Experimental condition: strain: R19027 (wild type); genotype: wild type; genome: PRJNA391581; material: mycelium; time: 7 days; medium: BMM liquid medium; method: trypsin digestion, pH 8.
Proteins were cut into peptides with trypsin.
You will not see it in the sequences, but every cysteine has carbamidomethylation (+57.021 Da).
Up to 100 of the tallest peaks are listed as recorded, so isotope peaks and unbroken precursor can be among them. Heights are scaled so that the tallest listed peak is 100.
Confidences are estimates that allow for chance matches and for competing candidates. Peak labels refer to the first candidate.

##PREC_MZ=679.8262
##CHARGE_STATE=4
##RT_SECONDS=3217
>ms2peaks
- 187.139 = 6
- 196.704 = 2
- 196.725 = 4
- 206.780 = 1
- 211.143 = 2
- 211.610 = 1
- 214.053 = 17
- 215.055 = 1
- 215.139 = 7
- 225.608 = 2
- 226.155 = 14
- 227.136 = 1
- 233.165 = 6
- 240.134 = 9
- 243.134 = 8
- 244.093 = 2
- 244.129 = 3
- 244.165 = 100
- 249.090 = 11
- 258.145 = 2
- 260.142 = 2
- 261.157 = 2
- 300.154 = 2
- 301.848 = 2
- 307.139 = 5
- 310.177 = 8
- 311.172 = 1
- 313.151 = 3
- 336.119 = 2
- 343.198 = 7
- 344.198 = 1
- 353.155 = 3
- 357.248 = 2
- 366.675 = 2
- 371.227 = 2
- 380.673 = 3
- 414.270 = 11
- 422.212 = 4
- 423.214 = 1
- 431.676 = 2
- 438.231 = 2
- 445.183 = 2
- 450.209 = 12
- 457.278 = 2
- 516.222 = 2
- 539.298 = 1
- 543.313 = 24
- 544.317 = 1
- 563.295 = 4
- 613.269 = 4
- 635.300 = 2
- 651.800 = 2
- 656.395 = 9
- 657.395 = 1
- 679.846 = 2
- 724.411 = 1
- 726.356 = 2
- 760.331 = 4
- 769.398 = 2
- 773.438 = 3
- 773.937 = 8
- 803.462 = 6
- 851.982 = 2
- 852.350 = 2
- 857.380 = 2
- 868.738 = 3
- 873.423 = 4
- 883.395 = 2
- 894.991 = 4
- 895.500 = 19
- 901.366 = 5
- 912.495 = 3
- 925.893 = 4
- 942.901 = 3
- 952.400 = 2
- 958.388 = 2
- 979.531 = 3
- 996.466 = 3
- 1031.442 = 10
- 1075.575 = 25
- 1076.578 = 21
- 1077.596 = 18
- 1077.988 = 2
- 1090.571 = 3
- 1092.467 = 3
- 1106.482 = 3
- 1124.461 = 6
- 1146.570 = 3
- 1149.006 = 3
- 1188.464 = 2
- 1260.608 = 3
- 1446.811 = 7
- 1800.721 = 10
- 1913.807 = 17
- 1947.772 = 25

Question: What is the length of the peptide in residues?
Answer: Its length is 25 residues.

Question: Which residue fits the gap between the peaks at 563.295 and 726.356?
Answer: Delta = 163.061; match: tyrosine (Y) (residue mass 163.063).

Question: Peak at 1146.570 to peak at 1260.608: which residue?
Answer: That is a gap of 114.038, so it matches asparagine (N) (residue mass 114.043).

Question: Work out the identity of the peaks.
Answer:
  244.17 y2 +PK
  357.25 y3 +I
  414.27 y4 +G
  543.31 y5 +E
  656.40 y6 +I
  803.46 y7 +F
  1146.57 y11
  1260.61 y12 +N
  211.14 b2 +LP
  563.30 b6
  726.36 b7 +Y
  873.42 b8 +F
  1913.81 b18
  857.38 b24+++
  226.16 y2-H2O
  227.14 y2-NH3
  300.15 internal IEG
  313.15 internal PAGS
  353.16 internal AGSH
  445.18 internal GSHY
  450.21 internal PAGSH
  613.27 internal PAGSHY
  544.32 y5 iso1
  657.40 y6 iso1

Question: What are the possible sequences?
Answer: LPAGSHYFIEM[+15.9949]GHNGNGDFIEGIPK (prob. 99%)